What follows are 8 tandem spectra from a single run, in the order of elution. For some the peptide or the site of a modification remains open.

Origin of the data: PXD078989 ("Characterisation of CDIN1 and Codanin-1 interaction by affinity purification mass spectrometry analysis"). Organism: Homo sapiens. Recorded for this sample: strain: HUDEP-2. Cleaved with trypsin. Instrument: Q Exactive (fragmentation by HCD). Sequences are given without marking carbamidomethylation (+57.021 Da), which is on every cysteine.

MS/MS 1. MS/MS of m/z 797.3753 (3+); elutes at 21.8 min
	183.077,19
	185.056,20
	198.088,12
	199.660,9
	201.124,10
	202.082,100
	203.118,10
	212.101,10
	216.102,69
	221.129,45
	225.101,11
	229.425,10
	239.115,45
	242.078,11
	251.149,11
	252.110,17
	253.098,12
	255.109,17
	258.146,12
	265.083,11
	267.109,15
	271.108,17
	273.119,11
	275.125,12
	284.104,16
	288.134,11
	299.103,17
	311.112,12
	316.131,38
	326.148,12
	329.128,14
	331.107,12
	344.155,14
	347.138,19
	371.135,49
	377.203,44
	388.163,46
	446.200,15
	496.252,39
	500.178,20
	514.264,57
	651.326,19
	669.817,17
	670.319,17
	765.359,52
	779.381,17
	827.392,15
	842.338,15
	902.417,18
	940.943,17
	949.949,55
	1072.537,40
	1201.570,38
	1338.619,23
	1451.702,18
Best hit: unassigned
Observed mass: 2389.104 Da

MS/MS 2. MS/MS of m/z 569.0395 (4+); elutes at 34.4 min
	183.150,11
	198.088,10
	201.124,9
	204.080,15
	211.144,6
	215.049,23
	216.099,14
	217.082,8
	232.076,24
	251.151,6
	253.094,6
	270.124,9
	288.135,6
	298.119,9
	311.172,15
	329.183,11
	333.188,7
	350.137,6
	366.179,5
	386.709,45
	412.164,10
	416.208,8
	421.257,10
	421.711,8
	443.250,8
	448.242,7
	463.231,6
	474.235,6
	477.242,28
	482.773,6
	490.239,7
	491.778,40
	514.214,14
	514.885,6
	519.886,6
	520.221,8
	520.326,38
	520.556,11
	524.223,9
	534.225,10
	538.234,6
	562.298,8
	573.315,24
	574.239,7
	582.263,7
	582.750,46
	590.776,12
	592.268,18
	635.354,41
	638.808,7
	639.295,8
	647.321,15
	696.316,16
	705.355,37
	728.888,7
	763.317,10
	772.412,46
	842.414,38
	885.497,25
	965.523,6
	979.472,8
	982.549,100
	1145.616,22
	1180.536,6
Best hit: IKSDFFELLSNHHLDSQSR
Reliability: 90%
Not ruled out: none found
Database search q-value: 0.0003
Organism: Homo sapiens
Observed mass: 2272.129 Da
Annotated peaks:
m/z 842.414: y7
m/z 705.355: y6
m/z 477.242: y4
m/z 592.268: y5
m/z 647.321: y11^2
m/z 590.776: y10^2
m/z 421.711: y7^2
m/z 443.250: internal ELLS
m/z 979.472: y8
m/z 490.239: y8^2
m/z 582.263: y10-NH3^2
m/z 638.808: y11-NH3^2
m/z 350.137: internal SDF
m/z 1180.536: y10
m/z 366.179: internal HLD

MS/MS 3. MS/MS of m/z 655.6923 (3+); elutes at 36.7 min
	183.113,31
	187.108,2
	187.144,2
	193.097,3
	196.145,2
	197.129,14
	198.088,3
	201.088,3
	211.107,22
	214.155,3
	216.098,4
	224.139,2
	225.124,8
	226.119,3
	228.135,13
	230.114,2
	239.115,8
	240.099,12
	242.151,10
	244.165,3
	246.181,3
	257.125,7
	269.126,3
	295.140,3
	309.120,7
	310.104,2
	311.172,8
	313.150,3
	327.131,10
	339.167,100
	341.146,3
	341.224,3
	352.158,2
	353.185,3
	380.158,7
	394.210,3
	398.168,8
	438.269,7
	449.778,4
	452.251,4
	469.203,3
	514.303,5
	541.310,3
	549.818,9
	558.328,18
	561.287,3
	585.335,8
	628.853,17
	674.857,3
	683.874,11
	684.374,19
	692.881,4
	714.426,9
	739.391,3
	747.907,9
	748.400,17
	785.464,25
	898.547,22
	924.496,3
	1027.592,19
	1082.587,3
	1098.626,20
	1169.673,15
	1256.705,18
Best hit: ELTHLCLAKNPIGNTGVK
Reliability: 60%
Not ruled out: anything else [40%]
Observed mass: 1964.055 Da
Annotated peaks:
m/z 785.464: y8
m/z 1098.626: y11
m/z 1027.592: y10
m/z 549.818: y11^2
m/z 225.124: b2-H2O
m/z 514.303: y10^2
m/z 541.310: y11-NH3^2
m/z 246.181: y2

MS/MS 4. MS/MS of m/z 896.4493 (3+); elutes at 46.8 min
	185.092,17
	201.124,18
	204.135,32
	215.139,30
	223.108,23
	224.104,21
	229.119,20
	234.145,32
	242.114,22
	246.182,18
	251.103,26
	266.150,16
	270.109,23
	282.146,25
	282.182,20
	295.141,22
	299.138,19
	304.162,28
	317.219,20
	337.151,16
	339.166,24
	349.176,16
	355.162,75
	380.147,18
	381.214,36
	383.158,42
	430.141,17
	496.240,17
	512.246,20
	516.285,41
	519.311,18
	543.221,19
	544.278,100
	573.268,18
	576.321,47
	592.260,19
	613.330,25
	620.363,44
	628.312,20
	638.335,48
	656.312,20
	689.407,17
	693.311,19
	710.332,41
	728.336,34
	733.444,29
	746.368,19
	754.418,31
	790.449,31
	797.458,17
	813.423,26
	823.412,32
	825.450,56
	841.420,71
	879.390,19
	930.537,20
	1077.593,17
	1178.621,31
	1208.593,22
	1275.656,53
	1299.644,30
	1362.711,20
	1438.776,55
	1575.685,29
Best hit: ELNFSHLPSNSVSPGDCLLTTTLGK
Reliability: 90%
Not ruled out: none found
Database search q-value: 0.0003
Organism: Homo sapiens
Observed mass: 2686.326 Da
Annotated peaks:
m/z 841.420: b7
m/z 1275.656: y12
m/z 638.335: y12^2
m/z 620.363: y6
m/z 710.332: b6-H2O
m/z 728.336: b6
m/z 204.135: y2
m/z 823.412: b7-H2O
m/z 1178.621: y11
m/z 215.139: a2
m/z 733.444: y7
m/z 813.423: a7
m/z 339.166: b3-H2O
m/z 270.109: internal PGD
m/z 242.114: internal SPG
m/z 224.104: internal SPG-H2O
m/z 656.312: internal PGDCLL
m/z 1362.711: y13
m/z 317.219: y3
m/z 543.221: internal PGDCL
m/z 746.368: b14-H2O^2
m/z 201.124: y4-NH3^2
m/z 519.311: y5
m/z 573.268: b5-H2O
m/z 430.141: internal PGDC

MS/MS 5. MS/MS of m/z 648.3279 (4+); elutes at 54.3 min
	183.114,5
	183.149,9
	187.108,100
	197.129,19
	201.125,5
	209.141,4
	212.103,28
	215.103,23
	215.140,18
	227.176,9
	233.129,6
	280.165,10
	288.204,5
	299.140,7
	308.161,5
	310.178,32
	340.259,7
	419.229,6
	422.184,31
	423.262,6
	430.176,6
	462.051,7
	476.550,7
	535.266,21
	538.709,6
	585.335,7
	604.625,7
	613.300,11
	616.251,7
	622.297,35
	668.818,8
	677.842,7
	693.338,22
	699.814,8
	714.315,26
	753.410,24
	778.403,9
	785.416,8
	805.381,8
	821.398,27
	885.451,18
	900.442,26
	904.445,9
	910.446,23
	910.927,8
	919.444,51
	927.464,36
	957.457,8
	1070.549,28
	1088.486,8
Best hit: DVVM(+15.99)TQTPLSLPVSLGDQASISCR
Reliability: 90%
Not ruled out: none found
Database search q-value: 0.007
Observed mass: 2589.282 Da
Annotated peaks:
m/z 187.108: a2
m/z 622.297: y5
m/z 422.184: y3
m/z 821.398: y7
m/z 215.103: b2
m/z 693.338: y6
m/z 535.266: y4

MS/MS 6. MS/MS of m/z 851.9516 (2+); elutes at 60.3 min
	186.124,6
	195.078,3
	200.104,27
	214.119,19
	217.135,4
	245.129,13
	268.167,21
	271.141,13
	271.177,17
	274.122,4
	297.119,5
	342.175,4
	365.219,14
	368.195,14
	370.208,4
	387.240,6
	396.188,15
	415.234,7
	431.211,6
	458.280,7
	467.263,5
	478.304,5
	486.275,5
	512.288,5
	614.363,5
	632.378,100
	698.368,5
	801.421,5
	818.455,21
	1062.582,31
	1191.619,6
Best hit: AAGVNVEPFWPGLFAK
Reliability: 90%
Not ruled out: none found
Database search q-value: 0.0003
Organism: Homo sapiens
Observed mass: 1701.889 Da
Annotated peaks:
m/z 632.378: y6
m/z 1062.582: y9
m/z 200.104: b3
m/z 818.455: y7
m/z 268.167: internal PGL
m/z 214.119: internal VN
m/z 396.188: b5-NH3
m/z 365.219: y3
m/z 245.129: internal PF
m/z 271.141: internal GVN
m/z 415.234: internal PGLF
m/z 1191.619: y10
m/z 186.124: internal VN-CO
m/z 431.211: internal PFW
m/z 512.288: b6
m/z 486.275: internal PGLFA
m/z 698.368: internal PFWPGL
m/z 478.304: y4
m/z 342.175: internal AGVN
m/z 370.208: internal GVNV
m/z 217.135: internal PF-CO

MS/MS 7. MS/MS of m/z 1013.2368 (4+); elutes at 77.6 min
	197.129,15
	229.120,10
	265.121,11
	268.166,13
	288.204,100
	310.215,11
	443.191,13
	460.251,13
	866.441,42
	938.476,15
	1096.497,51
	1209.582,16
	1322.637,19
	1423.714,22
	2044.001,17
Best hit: APVMDTWFYITYEKDPVLYMYTLLDDYKDGDLR
Reliability: 90%
Not ruled out: none found
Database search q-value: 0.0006
Organism: Homo sapiens
Observed mass: 4048.918 Da
Annotated peaks:
m/z 288.204: y2
m/z 1096.497: y9
m/z 866.441: y7
m/z 1423.714: y12
m/z 1209.582: y10
m/z 197.129: internal PV
m/z 460.251: y4
m/z 268.166: b3
m/z 310.215: internal PVL
m/z 265.121: internal TY
m/z 229.120: internal LD

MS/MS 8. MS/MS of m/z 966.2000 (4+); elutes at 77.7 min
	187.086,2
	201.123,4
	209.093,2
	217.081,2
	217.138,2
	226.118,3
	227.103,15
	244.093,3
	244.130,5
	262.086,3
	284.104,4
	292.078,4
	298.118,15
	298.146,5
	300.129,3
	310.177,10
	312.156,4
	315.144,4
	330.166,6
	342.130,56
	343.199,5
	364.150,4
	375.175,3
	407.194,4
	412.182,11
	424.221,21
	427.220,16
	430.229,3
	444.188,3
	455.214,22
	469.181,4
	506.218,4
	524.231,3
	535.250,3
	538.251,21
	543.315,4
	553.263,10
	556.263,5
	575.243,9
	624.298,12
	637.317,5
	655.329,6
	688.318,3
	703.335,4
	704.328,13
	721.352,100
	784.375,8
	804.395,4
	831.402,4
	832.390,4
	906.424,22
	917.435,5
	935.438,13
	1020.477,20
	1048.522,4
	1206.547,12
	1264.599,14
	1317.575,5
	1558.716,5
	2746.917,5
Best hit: DKVSLTCMITDFFPEDITVEWQWNGQPAENYK
Reliability: 99%
Not ruled out: none found
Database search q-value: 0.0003
Observed mass: 3860.771 Da
Annotated peaks:
m/z 721.352: y6
m/z 342.130: internal PED
m/z 906.424: y8
m/z 455.214: internal PEDI
m/z 424.221: y3
m/z 1020.477: y9
m/z 227.103: b2-NH3
m/z 1264.599: b11
m/z 704.328: y6-NH3
m/z 935.438: b8
m/z 1206.547: y10
m/z 624.298: y5
m/z 412.182: internal PAEN
m/z 310.177: y2
m/z 553.263: y4
m/z 655.329: internal PEDITV
m/z 330.166: internal ITD
m/z 1558.716: b13
m/z 343.199: b3
m/z 1317.575: y11-NH3
m/z 244.130: b2
m/z 556.263: internal PEDIT
m/z 917.435: b8-H2O
m/z 315.144: internal WQ
m/z 292.078: internal CM
m/z 703.335: y6-H2O
m/z 201.123: internal SL
m/z 804.395: b7
m/z 1048.522: b9
m/z 543.315: b5
m/z 364.150: internal TDF
m/z 831.402: y7-H2O
m/z 832.390: y7-NH3
m/z 407.194: y3-NH3
m/z 312.156: internal ITD-H2O
m/z 262.086: internal TC
m/z 535.250: y4-H2O
m/z 244.093: internal EN
m/z 444.188: internal EWQ
m/z 430.229: b4
m/z 226.118: b2-H2O
m/z 300.129: internal NGQ
m/z 217.081: internal TD